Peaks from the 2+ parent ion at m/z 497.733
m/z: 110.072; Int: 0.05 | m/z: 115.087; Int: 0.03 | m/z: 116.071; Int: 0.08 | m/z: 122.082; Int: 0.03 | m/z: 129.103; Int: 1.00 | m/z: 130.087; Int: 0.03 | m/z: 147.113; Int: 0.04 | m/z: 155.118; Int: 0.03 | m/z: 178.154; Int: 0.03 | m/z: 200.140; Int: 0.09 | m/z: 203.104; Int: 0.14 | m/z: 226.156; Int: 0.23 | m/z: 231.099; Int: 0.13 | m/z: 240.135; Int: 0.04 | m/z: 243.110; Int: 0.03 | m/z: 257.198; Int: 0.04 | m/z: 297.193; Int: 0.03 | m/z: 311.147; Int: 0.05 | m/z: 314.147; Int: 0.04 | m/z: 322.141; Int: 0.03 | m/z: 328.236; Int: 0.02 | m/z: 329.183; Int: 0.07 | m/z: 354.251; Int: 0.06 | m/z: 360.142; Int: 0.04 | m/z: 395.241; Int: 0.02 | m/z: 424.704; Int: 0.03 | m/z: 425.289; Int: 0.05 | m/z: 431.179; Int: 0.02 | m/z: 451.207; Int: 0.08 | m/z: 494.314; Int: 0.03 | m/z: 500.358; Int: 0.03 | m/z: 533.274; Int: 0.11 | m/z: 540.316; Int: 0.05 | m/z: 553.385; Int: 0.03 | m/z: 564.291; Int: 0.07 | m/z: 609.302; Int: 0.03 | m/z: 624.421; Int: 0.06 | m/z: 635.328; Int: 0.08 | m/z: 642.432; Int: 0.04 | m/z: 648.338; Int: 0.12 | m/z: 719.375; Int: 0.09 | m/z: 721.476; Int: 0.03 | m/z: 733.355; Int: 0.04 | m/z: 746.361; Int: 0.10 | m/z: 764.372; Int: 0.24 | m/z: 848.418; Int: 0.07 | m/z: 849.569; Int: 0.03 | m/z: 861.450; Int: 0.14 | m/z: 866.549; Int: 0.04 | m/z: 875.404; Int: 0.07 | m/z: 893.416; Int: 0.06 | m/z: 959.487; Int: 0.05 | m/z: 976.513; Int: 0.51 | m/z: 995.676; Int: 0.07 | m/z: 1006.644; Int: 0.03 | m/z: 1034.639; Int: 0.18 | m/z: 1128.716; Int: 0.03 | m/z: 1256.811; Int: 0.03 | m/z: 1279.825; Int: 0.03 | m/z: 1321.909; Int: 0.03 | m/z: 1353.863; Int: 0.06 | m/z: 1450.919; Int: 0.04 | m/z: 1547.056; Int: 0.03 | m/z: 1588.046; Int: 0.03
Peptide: TEEALHASH
Conf.: very strong, 99%
Other contenders: none close
Intensity explained: 22%
Backbone bonds with an ion: 7 of 8
Source protein: NADH dehydrogenase [ubiquinone] 1 alpha subcomplex subunit 13 (NDUFA13, Q9P0J0)
Protein's organism: Homo sapiens
What each peak is:
m/z: 110.072; Int: 0.05 [immonium H] | m/z: 115.087; Int: 0.03 [unassigned] | m/z: 116.071; Int: 0.08 [unassigned] | m/z: 122.082; Int: 0.03 [unassigned] | m/z: 129.103; Int: 1.00 [unassigned] | m/z: 130.087; Int: 0.03 [unassigned] | m/z: 147.113; Int: 0.04 [unassigned] | m/z: 155.118; Int: 0.03 [unassigned] | m/z: 178.154; Int: 0.03 [unassigned] | m/z: 200.140; Int: 0.09 [unassigned] | m/z: 203.104; Int: 0.14 [a2] | m/z: 226.156; Int: 0.23 [unassigned] | m/z: 231.099; Int: 0.13 [b2] | m/z: 240.135; Int: 0.04 [unassigned] | m/z: 243.110; Int: 0.03 [y2] | m/z: 257.198; Int: 0.04 [unassigned] | m/z: 297.193; Int: 0.03 [unassigned] | m/z: 311.147; Int: 0.05 [unassigned] | m/z: 314.147; Int: 0.04 [y3] | m/z: 322.141; Int: 0.03 [unassigned] | m/z: 328.236; Int: 0.02 [unassigned] | m/z: 329.183; Int: 0.07 [unassigned] | m/z: 354.251; Int: 0.06 [unassigned] | m/z: 360.142; Int: 0.04 [b3] | m/z: 395.241; Int: 0.02 [unassigned] | m/z: 424.704; Int: 0.03 [unassigned] | m/z: 425.289; Int: 0.05 [unassigned] | m/z: 431.179; Int: 0.02 [b4] | m/z: 451.207; Int: 0.08 [y4] | m/z: 494.314; Int: 0.03 [unassigned] | m/z: 500.358; Int: 0.03 [unassigned] | m/z: 533.274; Int: 0.11 [unassigned] | m/z: 540.316; Int: 0.05 [unassigned] | m/z: 553.385; Int: 0.03 [unassigned] | m/z: 564.291; Int: 0.07 [y5] | m/z: 609.302; Int: 0.03 [unassigned] | m/z: 624.421; Int: 0.06 [unassigned] | m/z: 635.328; Int: 0.08 [y6] | m/z: 642.432; Int: 0.04 [unassigned] | m/z: 648.338; Int: 0.12 [unassigned] | m/z: 719.375; Int: 0.09 [unassigned] | m/z: 721.476; Int: 0.03 [unassigned] | m/z: 733.355; Int: 0.04 [unassigned] | m/z: 746.361; Int: 0.10 [y7-H2O] | m/z: 764.372; Int: 0.24 [y7] | m/z: 848.418; Int: 0.07 [unassigned] | m/z: 849.569; Int: 0.03 [unassigned] | m/z: 861.450; Int: 0.14 [unassigned] | m/z: 866.549; Int: 0.04 [unassigned] | m/z: 875.404; Int: 0.07 [y8-H2O] | m/z: 893.416; Int: 0.06 [y8] | m/z: 959.487; Int: 0.05 [unassigned] | m/z: 976.513; Int: 0.51 [unassigned] | m/z: 995.676; Int: 0.07 [unassigned] | m/z: 1006.644; Int: 0.03 [unassigned] | m/z: 1034.639; Int: 0.18 [unassigned] | m/z: 1128.716; Int: 0.03 [unassigned] | m/z: 1256.811; Int: 0.03 [unassigned] | m/z: 1279.825; Int: 0.03 [unassigned] | m/z: 1321.909; Int: 0.03 [unassigned] | m/z: 1353.863; Int: 0.06 [unassigned] | m/z: 1450.919; Int: 0.04 [unassigned] | m/z: 1547.056; Int: 0.03 [unassigned] | m/z: 1588.046; Int: 0.03 [unassigned]

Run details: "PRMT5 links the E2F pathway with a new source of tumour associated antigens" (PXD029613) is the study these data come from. Source organism: Homo sapiens. Experimental condition: strain: HCT116; material: colon cancer cells. Measurement was carried out with no protease digestion. The instrument in this experiment was Orbitrap Fusion Lumos.